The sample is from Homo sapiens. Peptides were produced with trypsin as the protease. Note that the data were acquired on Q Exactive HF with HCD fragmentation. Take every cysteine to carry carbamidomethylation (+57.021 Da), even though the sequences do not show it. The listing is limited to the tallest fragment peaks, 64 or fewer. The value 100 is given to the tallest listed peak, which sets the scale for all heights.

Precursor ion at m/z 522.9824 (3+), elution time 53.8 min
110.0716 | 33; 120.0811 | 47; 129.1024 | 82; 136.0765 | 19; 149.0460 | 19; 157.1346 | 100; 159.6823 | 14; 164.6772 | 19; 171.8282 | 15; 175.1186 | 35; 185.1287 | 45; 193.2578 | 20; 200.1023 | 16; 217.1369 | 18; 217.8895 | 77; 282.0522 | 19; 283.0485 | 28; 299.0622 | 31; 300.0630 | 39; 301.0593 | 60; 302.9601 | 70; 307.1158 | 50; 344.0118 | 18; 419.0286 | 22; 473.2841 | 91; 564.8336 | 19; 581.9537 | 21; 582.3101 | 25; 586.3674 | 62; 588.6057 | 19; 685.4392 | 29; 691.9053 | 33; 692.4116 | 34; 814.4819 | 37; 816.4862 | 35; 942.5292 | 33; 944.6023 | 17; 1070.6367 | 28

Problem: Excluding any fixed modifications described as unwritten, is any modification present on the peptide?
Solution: Negative.

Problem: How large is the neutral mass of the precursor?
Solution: 1565.925 Da, calculated as (m/z − 1.00728) × 3.

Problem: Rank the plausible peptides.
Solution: ALLAQKQEVLGQLR, near certain

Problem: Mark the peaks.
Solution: 175.1186 = y1, 473.2841 = y4, 586.3674 = y5, 685.4392 = y6, 814.4819 = y7, 942.5292 = y8, 1070.6367 = y9, 691.9053 = y12(2+), 185.1287 = b2, 157.1346 = a2, 692.4116 = y12(2+) isotope

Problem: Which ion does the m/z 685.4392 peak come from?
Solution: At m/z 685.4392: y6, corresponding to the last 6 residues (VLGQLR), charge 1+.

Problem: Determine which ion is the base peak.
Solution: The identity of the m/z 157.1346 peak is a2: the first 2 residues (AL), charge 1+, minus CO.

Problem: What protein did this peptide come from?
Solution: E3 ubiquitin-protein ligase TRIM56 (TRIM56, Q9BRZ2), residues 265 to 278.

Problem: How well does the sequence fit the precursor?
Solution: theoretical_mz=522.9824; error=0.0 ppm.